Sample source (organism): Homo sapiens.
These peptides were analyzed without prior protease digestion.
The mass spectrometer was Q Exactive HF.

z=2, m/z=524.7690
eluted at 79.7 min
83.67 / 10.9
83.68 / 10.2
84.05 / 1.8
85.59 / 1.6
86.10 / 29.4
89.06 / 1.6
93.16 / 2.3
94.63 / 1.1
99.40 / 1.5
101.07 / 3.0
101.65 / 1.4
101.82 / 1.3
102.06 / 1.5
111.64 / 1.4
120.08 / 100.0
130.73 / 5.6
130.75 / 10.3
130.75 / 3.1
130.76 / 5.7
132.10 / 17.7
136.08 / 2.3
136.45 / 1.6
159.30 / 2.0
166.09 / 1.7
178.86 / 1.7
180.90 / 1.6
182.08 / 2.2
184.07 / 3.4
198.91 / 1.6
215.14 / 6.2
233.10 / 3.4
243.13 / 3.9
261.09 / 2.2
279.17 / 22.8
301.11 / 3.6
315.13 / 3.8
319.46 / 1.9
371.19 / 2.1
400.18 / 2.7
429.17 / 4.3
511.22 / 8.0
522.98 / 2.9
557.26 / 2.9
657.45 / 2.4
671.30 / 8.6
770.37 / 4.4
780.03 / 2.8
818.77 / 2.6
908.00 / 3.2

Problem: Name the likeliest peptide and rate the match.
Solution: LEQGENVFL
Estimated probability: 99%

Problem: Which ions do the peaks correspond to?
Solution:
84.05 → imm(E-H2O)
86.10 → imm(L/I)
101.07 → imm(Q)
102.06 → imm(E)
120.08 → imm(F)
132.10 → y1
215.14 → a2
243.13 → b2
279.17 → y2
301.11 → GEN internal
315.13 → EQG internal
371.19 → b3
400.18 → GENV internal
429.17 → QGEN internal
557.26 → b5
671.30 → b6
770.37 → b7

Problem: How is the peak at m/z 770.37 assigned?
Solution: The identity of the m/z 770.37 peak is b7: the first 7 residues (LEQGENV), charge 1+.

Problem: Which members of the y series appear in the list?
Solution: y1 and y2.

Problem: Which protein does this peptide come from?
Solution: Complement C1q subcomponent subunit B (C1QB, P02746), residues 216 to 224.